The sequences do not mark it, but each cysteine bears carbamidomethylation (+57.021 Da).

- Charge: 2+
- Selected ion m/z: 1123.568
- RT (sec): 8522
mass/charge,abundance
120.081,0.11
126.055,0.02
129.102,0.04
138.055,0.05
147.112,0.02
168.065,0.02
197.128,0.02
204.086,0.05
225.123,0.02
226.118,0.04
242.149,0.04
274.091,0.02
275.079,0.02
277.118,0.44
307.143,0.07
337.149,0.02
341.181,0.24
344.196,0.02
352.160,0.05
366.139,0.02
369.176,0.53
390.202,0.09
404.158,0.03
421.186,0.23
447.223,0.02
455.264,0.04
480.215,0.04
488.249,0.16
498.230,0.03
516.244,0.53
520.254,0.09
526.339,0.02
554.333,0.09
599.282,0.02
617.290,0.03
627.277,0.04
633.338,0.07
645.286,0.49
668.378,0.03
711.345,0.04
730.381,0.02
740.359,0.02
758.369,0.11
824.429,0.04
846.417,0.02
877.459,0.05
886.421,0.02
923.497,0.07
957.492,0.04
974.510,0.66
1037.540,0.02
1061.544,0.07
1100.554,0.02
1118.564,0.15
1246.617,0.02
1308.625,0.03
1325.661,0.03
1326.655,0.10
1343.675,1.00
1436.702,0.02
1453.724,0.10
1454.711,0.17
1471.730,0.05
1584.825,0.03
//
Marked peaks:
147.112  y(1) +K
307.143  y(2) +C
421.186  y(3) +N
520.254  y(4) +V
633.338  y(5) +L
877.459  y(7) +PF
974.510  y(8) +P
1061.544  y(9) +S
1118.564  y(10) +G
1246.617  y(11) +Q
1343.675  y(12) +P
1471.730  y(13) +Q
1584.825  y(14) +I
129.102  y(1)-H2O
404.158  y(3)-NH3
957.492  y(8)-NH3
1100.554  y(10)-H2O
1325.661  y(12)-H2O
1326.655  y(12)-NH3
1453.724  y(13)-H2O
1454.711  y(13)-NH3
369.176  b(4)-NH3
516.244  b(5)-NH3
645.286  b(6)-NH3
758.369  b(7)-NH3
886.421  b(8)-NH3
226.118  int QP
242.149  int IQ
275.079  int NC
277.118  int FE
390.202  int LFE
447.223  int GLFE
455.264  int PPFL
554.333  int PPFLV
668.378  int PPFLVN
120.081  imm(F)
Possible peptides:
#1 QSGLFEIQPQGSPPFLVNCK 99%
Intensity explained: 83% | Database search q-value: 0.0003 | Source protein: Angiopoietin-related protein 4 (ANGPTL4, Q9BY76) | Position in protein: 198-217 | Observed mass: 2245.121 Da

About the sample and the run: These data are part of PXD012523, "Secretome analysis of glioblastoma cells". organism=Homo sapiens. Experimental condition: strain: LN308 glioblastoma cell line; material: conditioned medium (secretome); medium: serum-free DMEM; extract: ethanol-precipitated proteins, tryptic digest. Digest: trypsin. The mass spectrometer used for acquisition was Q Exactive.